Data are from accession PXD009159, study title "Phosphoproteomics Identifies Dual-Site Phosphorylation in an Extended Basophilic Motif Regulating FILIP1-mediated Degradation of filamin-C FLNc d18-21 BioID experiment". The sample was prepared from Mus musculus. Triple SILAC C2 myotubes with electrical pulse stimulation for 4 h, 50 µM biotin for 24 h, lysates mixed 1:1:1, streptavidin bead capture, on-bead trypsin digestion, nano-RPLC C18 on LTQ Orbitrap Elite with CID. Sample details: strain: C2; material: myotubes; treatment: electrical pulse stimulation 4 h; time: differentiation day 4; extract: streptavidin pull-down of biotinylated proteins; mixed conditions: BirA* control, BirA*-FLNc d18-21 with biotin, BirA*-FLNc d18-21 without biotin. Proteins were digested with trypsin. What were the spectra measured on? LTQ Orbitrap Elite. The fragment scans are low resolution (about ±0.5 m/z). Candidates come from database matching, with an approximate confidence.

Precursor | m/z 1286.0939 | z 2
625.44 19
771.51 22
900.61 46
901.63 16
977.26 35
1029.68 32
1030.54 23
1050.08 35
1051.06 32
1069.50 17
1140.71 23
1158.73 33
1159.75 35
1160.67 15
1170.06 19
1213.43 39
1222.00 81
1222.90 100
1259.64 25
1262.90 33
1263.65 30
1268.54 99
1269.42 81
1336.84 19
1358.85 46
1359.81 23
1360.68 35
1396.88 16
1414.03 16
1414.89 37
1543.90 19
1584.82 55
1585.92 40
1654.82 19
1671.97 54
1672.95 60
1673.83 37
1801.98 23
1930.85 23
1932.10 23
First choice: ESQEFLR(+10.01)SPEAEEEEEQVMVR(+10.01) 90%
Molecular formula: C94[13C]12H167N21[15N]8O42S | Calculated monoisotopic mass: 2570.1709 Da | Precursor mass error: +0.9 ppm | Intensity explained: 42% | Backbone bonds with an ion: 7 of 20 | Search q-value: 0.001 | Organism: Mus musculus | Residues whose order the peaks leave open: S2-R7, P9-E10, A11-E12, E16-R21
Identified fragments: 625.44 [y5-NH3] | 771.51 [y6] | 900.61 [y7 or b7] | 1029.68 [y8] | 1030.54 [y8 13C] | 1140.71 [y9-H2O] | 1158.73 [y9] | 1222.00 [y20++] | 1358.85 [y11] | 1359.81 [y11 13C] | 1396.88 [b12-NH3] | 1414.03 [b12] | 1584.82 [y13] | 1585.92 [y13 13C] | 1654.82 [b14-NH3 or y14-NH3] | 1671.97 [y14] | 1672.95 [y14 13C]